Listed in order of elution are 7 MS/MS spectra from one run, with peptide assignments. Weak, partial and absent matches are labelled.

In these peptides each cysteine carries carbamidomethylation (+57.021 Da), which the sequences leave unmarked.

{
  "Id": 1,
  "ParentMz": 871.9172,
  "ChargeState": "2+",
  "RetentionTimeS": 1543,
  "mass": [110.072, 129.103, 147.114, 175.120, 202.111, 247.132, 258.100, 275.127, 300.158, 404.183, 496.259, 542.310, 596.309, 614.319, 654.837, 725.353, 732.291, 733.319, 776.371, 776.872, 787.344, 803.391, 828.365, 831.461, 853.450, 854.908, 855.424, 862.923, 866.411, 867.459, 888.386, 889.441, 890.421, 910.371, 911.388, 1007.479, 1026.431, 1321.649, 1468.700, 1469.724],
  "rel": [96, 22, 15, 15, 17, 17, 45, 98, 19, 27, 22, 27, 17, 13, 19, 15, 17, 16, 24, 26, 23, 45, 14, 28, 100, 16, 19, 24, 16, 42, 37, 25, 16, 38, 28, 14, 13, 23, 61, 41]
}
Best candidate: HHFVNTPHSTSESIK plus a sodium ion in place of a proton (+21.982 Da), site not determined
Probability: 40%
Fragment annotation: 275.127 is b2; 110.072 is H immonium; 1468.700 is y13; 803.391 is y14(2+); 404.183 is b3-18; 862.923 is parent-18(2+); 1321.649 is y12; 129.103 is y1-18; 247.132 is a2; 733.319 is b13-18(2+); 147.114 is y1; 1007.479 is y9

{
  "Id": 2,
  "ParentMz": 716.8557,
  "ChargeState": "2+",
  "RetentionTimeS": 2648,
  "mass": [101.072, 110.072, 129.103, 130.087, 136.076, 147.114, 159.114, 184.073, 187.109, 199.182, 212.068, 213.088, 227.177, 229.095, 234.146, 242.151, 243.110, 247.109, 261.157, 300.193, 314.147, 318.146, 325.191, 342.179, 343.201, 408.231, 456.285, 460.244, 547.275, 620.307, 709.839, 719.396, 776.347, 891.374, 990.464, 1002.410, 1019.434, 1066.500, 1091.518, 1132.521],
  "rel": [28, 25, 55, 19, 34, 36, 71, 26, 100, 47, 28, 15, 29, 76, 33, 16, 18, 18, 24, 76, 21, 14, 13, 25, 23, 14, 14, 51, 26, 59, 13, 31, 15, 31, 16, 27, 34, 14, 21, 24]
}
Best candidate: SVLIQDNDSPESK picked at isotope +1
Probability: 99%
Mods: none
Molecular formula: C59H98N16O25
Theoretical neutral mass: 1430.6889 Da
Protein: Png2p (PNG2, A0A1D8PHH2)
Fragment annotation: 187.109 is b2; 300.193 is b3; 159.114 is a2; 129.103 is y1-18; 460.244 is y4; 199.182 is int LI-28; 147.114 is y1; 1019.434 is y9; 234.146 is y2; 891.374 is y8; 227.177 is int LI; 101.072 is Q immonium; 1002.410 is y9-17; 547.275 is y5; 1132.521 is y10; 130.087 is y1-17; 242.151 is int IQ; 776.347 is y7

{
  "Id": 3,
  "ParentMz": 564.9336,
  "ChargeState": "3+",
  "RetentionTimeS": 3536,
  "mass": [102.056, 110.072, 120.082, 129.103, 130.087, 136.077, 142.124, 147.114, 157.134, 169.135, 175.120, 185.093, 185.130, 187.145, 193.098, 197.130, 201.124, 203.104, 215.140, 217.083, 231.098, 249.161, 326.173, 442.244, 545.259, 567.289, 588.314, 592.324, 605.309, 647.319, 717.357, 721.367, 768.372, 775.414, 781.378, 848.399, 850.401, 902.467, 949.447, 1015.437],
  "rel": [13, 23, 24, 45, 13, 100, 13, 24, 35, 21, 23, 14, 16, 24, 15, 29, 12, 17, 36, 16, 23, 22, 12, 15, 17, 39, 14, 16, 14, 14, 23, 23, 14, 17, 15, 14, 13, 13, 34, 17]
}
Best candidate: ITELGYSCYYSHAK picked at isotope +1
Probability: 90%
Mods: only the fixed ones
Molecular formula: C76H110N18O24S
Theoretical neutral mass: 1690.7661 Da
Protein: ATP-dependent RNA helicase DHH1 (DHH1, Q5AAW3)
Fragment annotation: 136.077 is Y immonium; 129.103 is y1-18; 215.140 is b2; 197.130 is b2-18; 187.145 is a2; 147.114 is y1; 110.072 is H immonium; 1015.437 is y8; 442.244 is y4; 768.372 is y6; 605.309 is y5; 130.087 is y1-17; 102.056 is E immonium; 326.173 is b3-18; 201.124 is y2-17

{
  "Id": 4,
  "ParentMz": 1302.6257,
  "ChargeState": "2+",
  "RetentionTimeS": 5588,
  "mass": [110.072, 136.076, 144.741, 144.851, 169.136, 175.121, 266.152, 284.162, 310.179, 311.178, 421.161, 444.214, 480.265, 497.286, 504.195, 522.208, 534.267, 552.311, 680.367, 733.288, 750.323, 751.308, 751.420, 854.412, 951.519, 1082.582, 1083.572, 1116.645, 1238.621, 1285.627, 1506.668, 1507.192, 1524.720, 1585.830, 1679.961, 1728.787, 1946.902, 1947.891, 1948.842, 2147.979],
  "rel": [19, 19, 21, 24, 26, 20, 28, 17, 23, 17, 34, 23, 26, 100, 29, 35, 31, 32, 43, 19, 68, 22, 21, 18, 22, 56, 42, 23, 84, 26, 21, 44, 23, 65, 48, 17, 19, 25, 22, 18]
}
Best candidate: GTTPVSISNNSDNNSYSLAGAEIYK picked at isotope +2
Probability: 50%
Fragment annotation: 680.367 is y6; 552.311 is y4; 1947.891 is y18 M+1; 310.179 is y2; 951.519 is y9; 751.420 is y7; 136.076 is Y immonium; 1946.902 is y18; 1728.787 is y16-17

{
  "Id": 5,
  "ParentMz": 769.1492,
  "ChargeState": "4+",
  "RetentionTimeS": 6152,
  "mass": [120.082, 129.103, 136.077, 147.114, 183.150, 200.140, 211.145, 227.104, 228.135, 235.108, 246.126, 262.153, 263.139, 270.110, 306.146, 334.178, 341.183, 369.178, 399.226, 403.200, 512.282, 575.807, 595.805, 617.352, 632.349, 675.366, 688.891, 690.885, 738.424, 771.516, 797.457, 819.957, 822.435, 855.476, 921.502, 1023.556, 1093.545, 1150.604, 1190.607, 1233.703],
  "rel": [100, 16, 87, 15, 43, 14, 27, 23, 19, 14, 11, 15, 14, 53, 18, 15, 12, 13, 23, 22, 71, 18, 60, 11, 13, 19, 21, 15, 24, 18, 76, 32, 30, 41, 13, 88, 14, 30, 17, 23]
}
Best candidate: FTNNTNESNLNIAYVIIPDREHNLAAK picked at isotope +2
Probability: 75%
Fragment annotation: 120.082 is F immonium; 136.077 is Y immonium; 855.476 is y15(2+); 819.957 is y14(2+); 1150.604 is y10; 738.424 is y13(2+); 688.891 is y12(2+); 575.807 is y10(2+); 129.103 is y1-18; 147.114 is y1; 334.178 is int AYV; 200.140 is y2-18; 921.502 is y8-17; 632.349 is y11(2+)

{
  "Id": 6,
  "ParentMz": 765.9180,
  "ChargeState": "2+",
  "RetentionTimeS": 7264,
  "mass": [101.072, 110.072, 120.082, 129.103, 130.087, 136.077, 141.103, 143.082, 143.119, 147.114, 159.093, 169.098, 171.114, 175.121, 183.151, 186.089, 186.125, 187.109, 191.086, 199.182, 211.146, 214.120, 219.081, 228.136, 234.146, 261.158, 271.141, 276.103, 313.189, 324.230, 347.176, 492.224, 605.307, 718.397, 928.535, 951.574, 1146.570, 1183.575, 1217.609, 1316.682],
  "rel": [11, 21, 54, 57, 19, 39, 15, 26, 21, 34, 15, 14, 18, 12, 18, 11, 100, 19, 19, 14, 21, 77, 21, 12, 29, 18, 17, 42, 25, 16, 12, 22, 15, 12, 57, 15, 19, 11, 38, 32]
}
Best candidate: SMGVNLPIILCANK picked at isotope +1
Probability: 99%
Mods: only the fixed ones
Molecular formula: C66H116N18O19S2
Theoretical neutral mass: 1528.8106 Da
Protein: Mitochondrial Rho GTPase 1 (GEM1, Q5ABR2)
Fragment annotation: 129.103 is y1-18; 928.535 is y8; 276.103 is b3; 147.114 is y1; 492.224 is y4; 219.081 is b2; 191.086 is a2; 130.087 is y1-17; 261.158 is y2; 271.141 is int GVN; 324.230 is int LPI; 605.307 is y5; 718.397 is y6

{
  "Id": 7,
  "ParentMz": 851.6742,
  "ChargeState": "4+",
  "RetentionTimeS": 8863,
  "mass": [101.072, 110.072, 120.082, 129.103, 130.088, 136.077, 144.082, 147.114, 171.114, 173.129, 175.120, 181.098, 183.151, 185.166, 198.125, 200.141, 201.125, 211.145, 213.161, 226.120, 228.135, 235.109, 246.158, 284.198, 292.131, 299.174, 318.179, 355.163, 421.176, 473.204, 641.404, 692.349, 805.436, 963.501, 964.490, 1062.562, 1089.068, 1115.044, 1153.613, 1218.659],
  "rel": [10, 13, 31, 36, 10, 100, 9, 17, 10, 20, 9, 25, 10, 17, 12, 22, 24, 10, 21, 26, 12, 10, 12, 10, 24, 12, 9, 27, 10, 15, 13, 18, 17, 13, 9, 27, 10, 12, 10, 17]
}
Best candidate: YQEYLSNKDEDVVEDIKETNAILSELSEK picked at isotope +2
Probability: 55%
Fragment annotation: 136.077 is Y immonium; 129.103 is y1-18; 292.131 is b2; 692.349 is y6; 147.114 is y1; 805.436 is y7; 299.174 is int NAI; 130.088 is y1-17; 101.072 is Q immonium; 421.176 is b3

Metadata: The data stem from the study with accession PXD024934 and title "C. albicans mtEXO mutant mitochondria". Organism: Candida albicans. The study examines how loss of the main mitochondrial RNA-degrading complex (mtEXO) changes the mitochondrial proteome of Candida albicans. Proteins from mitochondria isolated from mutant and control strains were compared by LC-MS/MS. Sample details: material: isolated mitochondria; extract: FASP trypsin digest. The protease used was trypsin. Instrument used: LTQ Orbitrap Elite. Fragmentation used: HCD.